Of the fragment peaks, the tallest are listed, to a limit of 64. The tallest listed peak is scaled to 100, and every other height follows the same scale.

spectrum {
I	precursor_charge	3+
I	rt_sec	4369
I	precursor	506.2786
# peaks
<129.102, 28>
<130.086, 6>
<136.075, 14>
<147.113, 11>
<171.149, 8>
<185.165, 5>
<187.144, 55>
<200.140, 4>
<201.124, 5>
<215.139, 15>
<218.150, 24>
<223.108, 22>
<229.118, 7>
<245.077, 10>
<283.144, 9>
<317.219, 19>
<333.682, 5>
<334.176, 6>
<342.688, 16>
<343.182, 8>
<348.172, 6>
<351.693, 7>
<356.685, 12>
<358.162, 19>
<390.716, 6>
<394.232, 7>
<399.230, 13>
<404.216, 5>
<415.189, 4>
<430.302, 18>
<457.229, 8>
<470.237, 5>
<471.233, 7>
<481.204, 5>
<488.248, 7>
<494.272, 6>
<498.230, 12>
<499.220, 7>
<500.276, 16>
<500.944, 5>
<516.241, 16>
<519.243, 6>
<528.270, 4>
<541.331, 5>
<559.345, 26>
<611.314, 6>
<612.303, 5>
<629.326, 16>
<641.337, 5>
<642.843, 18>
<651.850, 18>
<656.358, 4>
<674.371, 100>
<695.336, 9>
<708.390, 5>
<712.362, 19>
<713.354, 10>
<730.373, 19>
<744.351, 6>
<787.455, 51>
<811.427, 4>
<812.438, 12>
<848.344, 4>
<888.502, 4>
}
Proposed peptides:
- TLKDNGTLDEIVAK (confidence 0.99)
Modifications: none | Explained intensity: 70% | Bond coverage: 10 of 13 | Species: Enterocloster hominis
Fragment ions: y1-H2O at 129.102 | y1-NH3 at 130.086 | y1 at 147.113 | a2 at 187.144 | y2-H2O at 200.140 | y2-NH3 at 201.124 | b2 at 215.139 | y2 at 218.150 | internal-LD at 229.118 | internal-DE at 245.077 | y3 at 317.219 | b7-H2O^2 at 356.685 | internal-LDE at 358.162 | y7^2 at 394.232 | y4 at 430.302 | internal-DEIV at 457.229 | b9-NH3^2 at 471.233 | p-H2O^3 at 500.276 | y5-H2O at 541.331 | y5 at 559.345 | b6-H2O at 611.314 | b6-NH3 at 612.303 | b6 at 629.326 | b12-H2O^2 at 641.337 | y12-H2O^2 at 642.843 | y12^2 at 651.850 | y6-H2O at 656.358 | y6 at 674.371 | y13^2 at 708.390 | b7-H2O at 712.362 | b7 at 730.373 | y7 at 787.455 | y8 at 888.502

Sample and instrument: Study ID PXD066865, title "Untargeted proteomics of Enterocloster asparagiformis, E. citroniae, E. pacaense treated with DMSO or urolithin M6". Sample conditions: material: cell lysate; treatment: vehicle (DMSO); time: 4 h. The sample was digested using trypsin. Mass spectrometer: Orbitrap Fusion.